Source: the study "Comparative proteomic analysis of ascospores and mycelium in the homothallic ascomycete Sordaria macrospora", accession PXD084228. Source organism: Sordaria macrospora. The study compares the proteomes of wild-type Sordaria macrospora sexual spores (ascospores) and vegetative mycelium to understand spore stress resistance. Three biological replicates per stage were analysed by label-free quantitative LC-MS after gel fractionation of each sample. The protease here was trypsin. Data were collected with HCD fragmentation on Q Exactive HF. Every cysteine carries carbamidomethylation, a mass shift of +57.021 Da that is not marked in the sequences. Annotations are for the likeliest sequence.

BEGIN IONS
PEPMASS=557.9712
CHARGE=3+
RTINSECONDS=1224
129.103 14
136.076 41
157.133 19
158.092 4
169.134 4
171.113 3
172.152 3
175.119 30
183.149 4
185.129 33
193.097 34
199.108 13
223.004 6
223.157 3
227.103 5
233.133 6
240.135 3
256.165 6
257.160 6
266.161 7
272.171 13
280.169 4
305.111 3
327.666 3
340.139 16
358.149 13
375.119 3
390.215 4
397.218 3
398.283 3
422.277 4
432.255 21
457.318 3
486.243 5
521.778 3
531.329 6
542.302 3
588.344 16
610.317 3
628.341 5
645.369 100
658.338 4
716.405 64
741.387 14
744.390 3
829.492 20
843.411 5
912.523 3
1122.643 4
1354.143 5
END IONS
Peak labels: 175.119 (y1 +R); 432.255 (y4 +GTV); 531.329 (y5 +V); 588.344 (y6 +G); 645.369 (y7 +G); 716.405 (y8 +A); 829.492 (y9 +I); 358.149 (b3 +GYH); 486.243 (b4 +K); 843.411 (b7 +PIM[Oxidation]); 158.092 (y1-NH3); 257.160 (y2-NH3); 628.341 (y7-NH3); 912.523 (y10-CH4SO); 340.139 (b3-H2O); 193.097 (a2); 157.133 (int. IA-CO); 185.129 (int. IA); 266.161 (int. HK); 542.302 (int. PIM[Oxidation]IA); 136.076 (imm Y)
Candidate sequences:
1. GYHKPIM[Oxidation]IAGGVGTVR 0.99
Modifications: oxidation on M7 | Elemental formula: C74H122N22O20S | Bonds covered: 9 of 15 | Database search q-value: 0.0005 | Taxon: Sordaria macrospora | Precursor neutral mass: 1670.892 Da | Order not shown by the fragments: G1-H3, P5-M7, G13-V15